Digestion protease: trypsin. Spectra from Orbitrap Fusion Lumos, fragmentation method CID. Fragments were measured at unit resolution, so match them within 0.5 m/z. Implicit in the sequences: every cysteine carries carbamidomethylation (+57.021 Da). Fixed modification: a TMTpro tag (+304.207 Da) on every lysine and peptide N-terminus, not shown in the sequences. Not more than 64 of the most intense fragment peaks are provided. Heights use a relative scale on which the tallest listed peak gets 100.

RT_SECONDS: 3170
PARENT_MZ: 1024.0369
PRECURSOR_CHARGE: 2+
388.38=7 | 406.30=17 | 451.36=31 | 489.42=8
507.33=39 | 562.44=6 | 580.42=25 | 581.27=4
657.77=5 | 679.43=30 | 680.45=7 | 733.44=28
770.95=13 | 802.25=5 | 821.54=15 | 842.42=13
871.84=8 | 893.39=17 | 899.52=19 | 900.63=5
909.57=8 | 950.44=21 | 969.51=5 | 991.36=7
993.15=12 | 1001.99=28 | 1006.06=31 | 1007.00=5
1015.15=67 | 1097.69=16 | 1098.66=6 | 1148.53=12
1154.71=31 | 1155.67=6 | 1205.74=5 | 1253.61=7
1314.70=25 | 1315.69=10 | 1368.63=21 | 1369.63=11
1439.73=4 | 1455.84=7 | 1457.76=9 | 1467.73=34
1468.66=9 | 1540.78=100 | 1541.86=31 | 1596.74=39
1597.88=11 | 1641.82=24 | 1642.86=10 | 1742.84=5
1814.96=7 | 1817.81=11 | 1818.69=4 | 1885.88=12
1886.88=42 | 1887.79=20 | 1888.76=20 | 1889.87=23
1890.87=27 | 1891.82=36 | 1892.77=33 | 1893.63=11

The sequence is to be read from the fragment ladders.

The precursor sits at m/z 1024.0369 with charge 2+, so the neutral mass is 2046.059 Da.

From a start of water plus a proton (19.018), the y ions read from the C-terminal end:
y1 451.36: +432.34 = K(+304.21)
y2 580.42: +129.06 = E
y3 679.43: +99.01 = V
y4 842.42: +162.99 = Y
y5 899.52: +57.10 = G
y7 1097.69: +198.17 = a gap, perhaps P + T, or V + V
y8 1154.71: +57.02 = G
y9 1314.70: +159.99 = C(+57.02)
y11 1540.78: +226.08 = a gap, perhaps E + P, or L/I + L/I
y12 1641.82: +101.04 = T
Subtract the last y ion from the whole peptide (MH+): 405.25 = T with the terminal +304.21

b-ion ladder, read starting at the N-terminus, from a single proton (1.007):
b1 406.30: +405.29 = T with the terminal +304.21
b2 507.33: +101.03 = T
b4 733.44: +226.11 = a gap, perhaps E + P, or L/I + L/I
b5 893.39: +159.95 = C(+57.02)
b6 950.44: +57.05 = G
b8 1148.53: +198.09 = a gap, perhaps P + T, or V + V
b9 1205.74: +57.21 = G
b10 1368.63: +162.89 = Y
b11 1467.73: +99.10 = V
b12 1596.74: +129.01 = E
From: last b ion; to: whole peptide (MH+ - H2O); difference: 432.32 = K(+304.21)

Reading, N- to C-terminus: TT[226.11 Da]CG[198.09 Da]GYVEK (unresolved stretches are given as masses).

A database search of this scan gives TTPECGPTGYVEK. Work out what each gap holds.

PE accounts for the 226.11 gap (calc. 226.095).
PT accounts for the 198.09 gap (calc. 198.100).
Its calculated mass is 2046.059 Da, and the precursor gives 2046.059.

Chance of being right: 99%
Fragment matches: 451.36: y1 | 580.42: y2 | 679.43: y3 | 842.42: y4 | 899.52: y5 | 1097.69: y7 | 1154.71: y8 | 1314.70: y9 | 657.77: y9++ | 1540.78: y11 | 770.95: y11++ | 1641.82: y12 | 821.54: y12++ | 406.30: b1 | 507.33: b2 | 733.44: b4 | 893.39: b5 | 950.44: b6 | 1148.53: b8 | 1205.74: b9 | 1368.63: b10 | 1467.73: b11 | 1596.74: b12 | 562.44: y2-H2O | 489.42: b2-H2O | 1439.73: a11 | 1015.15: parent-H2O++ | 581.27: y2 iso1 | 680.45: y3 iso1 | 900.63: y5 iso1 | 1098.66: y7 iso1 | 1155.67: y8 iso1 | 1315.69: y9 iso1 | 1369.63: b10 iso1 | 1468.66: b11 iso1 | 1541.86: y11 iso1 | 1597.88: b12 iso1 | 1642.86: y12 iso1